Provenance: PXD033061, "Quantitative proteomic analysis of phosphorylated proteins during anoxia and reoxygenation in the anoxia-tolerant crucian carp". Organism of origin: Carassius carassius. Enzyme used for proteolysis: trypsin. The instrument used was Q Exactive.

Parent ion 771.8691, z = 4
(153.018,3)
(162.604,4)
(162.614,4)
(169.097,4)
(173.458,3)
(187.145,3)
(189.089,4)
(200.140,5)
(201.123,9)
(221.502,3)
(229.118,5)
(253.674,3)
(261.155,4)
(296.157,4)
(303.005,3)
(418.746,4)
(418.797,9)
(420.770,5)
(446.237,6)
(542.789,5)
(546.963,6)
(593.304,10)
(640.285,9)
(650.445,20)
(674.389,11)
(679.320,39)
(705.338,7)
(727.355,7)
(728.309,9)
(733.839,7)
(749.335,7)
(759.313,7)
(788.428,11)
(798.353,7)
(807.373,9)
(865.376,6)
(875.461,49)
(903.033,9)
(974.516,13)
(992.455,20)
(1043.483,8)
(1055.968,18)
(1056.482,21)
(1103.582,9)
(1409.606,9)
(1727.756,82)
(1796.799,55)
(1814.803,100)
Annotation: {"261.155": "y2 +NK", "446.237": "y4 +NA", "788.428": "y7 +TLQ", "875.461": "y8 +S", "974.516": "y9 +V", "640.285": "b13++", "1727.756": "b17", "1814.803": "b18 +S", "1055.968": "b21++ +PAQ", "542.789": "y10-H2O++", "798.353": "b16-NH3++", "1796.799": "b18-H2O", "189.089": "a2", "169.097": "internal PA"}
Candidates:
* DTTPGHRPSSEGGVSFDSPAQVSTLQNANK: 90%
Molecular formula: C128H202N40O49
Theoretical neutral mass: 3083.4544 Da
Bonds covered: 8 of 29
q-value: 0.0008
Stretches of unproven order: D1-G13, V14-D17, P19-Q21, T24-Q26, N27-A28, N29-K30